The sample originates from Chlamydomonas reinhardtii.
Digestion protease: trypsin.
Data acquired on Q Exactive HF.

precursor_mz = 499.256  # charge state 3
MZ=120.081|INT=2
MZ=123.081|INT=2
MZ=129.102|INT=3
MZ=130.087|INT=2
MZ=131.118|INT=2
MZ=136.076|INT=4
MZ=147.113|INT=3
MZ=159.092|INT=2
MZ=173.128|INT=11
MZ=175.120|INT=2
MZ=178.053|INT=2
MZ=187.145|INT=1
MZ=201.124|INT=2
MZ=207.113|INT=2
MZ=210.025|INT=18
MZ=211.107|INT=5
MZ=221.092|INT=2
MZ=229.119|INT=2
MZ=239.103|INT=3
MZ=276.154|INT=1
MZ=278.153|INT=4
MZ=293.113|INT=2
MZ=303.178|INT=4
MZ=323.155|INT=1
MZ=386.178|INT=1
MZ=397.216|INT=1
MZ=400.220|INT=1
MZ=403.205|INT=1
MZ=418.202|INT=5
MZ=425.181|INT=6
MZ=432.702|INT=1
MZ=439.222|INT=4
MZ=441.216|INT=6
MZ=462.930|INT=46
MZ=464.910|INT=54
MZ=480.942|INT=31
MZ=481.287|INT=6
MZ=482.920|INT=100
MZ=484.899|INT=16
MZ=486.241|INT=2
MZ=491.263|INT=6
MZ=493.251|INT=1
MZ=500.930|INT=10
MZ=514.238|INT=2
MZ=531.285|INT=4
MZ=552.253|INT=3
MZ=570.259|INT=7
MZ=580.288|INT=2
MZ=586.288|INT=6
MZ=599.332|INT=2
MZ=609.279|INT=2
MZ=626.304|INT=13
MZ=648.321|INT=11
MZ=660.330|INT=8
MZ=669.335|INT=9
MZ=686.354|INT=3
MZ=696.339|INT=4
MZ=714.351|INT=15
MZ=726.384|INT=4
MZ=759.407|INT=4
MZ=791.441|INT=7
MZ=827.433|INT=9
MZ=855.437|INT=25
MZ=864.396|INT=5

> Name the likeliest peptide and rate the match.
SINRDQLVEYMK
Posterior probability: 99%

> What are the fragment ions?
{"147.113": "y1", "278.153": "y2", "441.216": "y3", "570.259": "y4", "669.335": "y5", "648.321": "y10 2+", "201.124": "b2", "586.288": "b5", "714.351": "b6", "827.433": "b7", "129.102": "y1-H2O", "130.087": "y1-NH3", "552.253": "y4-H2O", "696.339": "b6-H2O", "173.128": "a2", "686.354": "a6", "493.251": "p-H2O 3+", "136.076": "Y immonium"}

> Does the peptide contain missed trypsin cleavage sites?
1 left uncut: after R4.